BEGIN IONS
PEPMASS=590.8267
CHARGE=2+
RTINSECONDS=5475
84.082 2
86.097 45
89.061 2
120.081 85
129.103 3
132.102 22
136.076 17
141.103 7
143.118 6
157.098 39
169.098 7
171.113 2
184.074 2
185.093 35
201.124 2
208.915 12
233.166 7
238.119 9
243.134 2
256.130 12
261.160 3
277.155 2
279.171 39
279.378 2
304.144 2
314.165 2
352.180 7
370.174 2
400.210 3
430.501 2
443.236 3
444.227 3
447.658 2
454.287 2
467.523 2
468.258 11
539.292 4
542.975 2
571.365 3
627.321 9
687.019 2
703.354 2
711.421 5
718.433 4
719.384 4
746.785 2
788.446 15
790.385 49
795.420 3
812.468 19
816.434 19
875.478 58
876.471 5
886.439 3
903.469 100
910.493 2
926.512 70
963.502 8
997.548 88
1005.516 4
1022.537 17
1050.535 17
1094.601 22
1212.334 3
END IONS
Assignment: SPANTRYLFL-[Amidated], secure, 99%
Elemental formula: C55H85N15O14
Error: -1.0 ppm
Matched intensity: 56%
Bond coverage: 7 of 9
Order not fixed by the main ion series: S1-P2, T5-R6
Fragment annotation: b2 at 185.093 | b3 at 256.130 | b4 at 370.174 | b6 at 627.321 | b6^2 at 314.165 | b7 at 790.385 | b8 at 903.469 | b9 at 1050.535 | b3-H2O at 238.119 | b8-NH3 at 886.439 | b8-H2O^2 at 443.236 | a2 at 157.098 | a8 at 875.478 | a9 at 1022.537 | int PA-CO at 141.103 | int PA at 169.098 | int LF-CO at 233.166 | int LF at 261.160 | int YL at 277.155 | int PANTRY at 703.354 | immonium L/I at 86.097 | immonium F at 120.081 | immonium Y at 136.076

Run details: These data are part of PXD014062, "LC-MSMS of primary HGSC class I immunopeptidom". The sample was sourced from Homo sapiens. Survey of the MHC class I immunopeptidome of primary high-grade serous ovarian cancer tumors to find tumor-specific antigens, including those from non-exonic and aberrantly expressed sequences. Each tumor was analysed separately, with some tumors injected twice; there are no treatment or control groups. Sample conditions: material: ovarian tumor tissue; clinical group: high-grade serous ovarian carcinoma; extract: MHC class I immunoprecipitated peptides (W6/32). Measurement was carried out with no protease digestion. The experiment used Q Exactive HF as its mass spectrometer.